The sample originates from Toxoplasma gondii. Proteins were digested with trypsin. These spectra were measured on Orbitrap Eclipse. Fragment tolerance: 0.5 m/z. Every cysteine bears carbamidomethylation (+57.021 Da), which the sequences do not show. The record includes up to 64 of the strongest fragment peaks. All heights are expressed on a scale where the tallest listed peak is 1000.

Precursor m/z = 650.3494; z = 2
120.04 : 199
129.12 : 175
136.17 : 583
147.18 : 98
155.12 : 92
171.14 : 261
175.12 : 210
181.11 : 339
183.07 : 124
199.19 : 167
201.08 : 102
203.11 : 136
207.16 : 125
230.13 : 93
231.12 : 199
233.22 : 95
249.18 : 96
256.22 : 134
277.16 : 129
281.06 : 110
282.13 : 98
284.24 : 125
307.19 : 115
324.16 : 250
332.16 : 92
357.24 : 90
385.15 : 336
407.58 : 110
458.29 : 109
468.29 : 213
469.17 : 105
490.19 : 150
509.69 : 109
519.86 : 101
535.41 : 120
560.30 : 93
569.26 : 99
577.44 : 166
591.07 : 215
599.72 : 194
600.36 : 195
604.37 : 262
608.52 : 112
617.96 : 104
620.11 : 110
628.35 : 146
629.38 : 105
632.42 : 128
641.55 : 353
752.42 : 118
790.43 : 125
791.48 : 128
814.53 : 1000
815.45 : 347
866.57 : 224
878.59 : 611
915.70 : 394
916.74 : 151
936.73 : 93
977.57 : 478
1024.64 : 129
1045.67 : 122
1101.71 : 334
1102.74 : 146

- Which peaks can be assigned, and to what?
  y1 175.12, y6 604.37, y8 814.53, y9 915.70, y11 1101.71, b2 199.19, b3 256.22, b4 385.15, b2-H2O 181.11, b5-H2O 468.29, a2 171.14, a4 or y3-H2O 357.24, a5 or y9²⁺ 458.29, parent-H2O²⁺ 641.55, y8 M+1 815.45, y9 M+1 916.74, y11 M+1 1102.74

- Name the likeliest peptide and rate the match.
    TPGETPLSAASLR 99%

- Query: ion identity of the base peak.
  The peak at m/z 814.53 is y8: the last 8 residues (PLSAASLR), charge 1+.

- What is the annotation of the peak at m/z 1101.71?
  m/z 1101.71 represents y11, namely the last 11 residues (GETPLSAASLR), charge 1+.